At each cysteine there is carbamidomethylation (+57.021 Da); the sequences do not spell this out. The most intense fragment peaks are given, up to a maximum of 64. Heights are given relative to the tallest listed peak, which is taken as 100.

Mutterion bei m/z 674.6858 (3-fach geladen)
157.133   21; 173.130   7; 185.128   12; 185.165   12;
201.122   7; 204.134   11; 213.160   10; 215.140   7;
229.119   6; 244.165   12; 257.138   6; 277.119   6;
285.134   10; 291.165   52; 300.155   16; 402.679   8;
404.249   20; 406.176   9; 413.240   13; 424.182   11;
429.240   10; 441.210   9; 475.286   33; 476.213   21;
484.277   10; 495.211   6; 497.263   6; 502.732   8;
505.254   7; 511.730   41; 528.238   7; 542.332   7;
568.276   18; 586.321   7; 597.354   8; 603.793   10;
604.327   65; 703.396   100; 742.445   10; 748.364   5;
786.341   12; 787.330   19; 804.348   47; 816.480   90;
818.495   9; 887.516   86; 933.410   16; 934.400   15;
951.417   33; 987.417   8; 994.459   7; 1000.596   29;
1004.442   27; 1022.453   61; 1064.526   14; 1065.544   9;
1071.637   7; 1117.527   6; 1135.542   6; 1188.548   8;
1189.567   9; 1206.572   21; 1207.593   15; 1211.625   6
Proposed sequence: QGPGTSFEFALAIVEALSGK (prob. 99%)
Modified residues: none
Share of listed intensity explained: 74%
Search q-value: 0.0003
Protein: protein deglycase (Park7, G3IEU2)
Position in protein: 156-175
Protein's organism: Cricetulus griseus
Specificity: one end was not made by the enzyme
Residues whose order the peaks leave open: Q1-T5, F7-E8, G19-K20
Annotation:
ion	m/z
y7+	703.40
y8+	816.48
y9+	887.52
y6+	604.33
b10+	1022.45
y3+	291.17
b8+	804.35
b9+	951.42
y5+	475.29
y10+	1000.60
b10-H2O+	1004.44
b12+	1206.57
internal AL-CO	157.13
y4+	404.25
b8-NH3+	787.33
b9-H2O+	933.41
internal VEA	300.16
internal AIVE	413.24
b8-H2O+	786.34
internal IV-CO	185.17
internal AL	185.13
y2+	204.13
b5-NH3+	424.18
internal IV	213.16
b5+	441.21
b6+	528.24
internal LS	201.12
a10+	994.46
internal LS-CO	173.13
y11+	1071.64
y6-H2O+	586.32
b11+	1135.54
internal FE	277.12
b11-H2O+	1117.53
internal VE	229.12

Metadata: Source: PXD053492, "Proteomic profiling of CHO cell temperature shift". Organism: Cricetulus griseus. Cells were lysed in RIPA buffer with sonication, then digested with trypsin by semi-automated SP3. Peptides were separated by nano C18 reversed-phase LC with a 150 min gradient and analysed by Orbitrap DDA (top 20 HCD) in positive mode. Enzyme used for proteolysis: trypsin. How were the spectra acquired? On Orbitrap Eclipse, using HCD.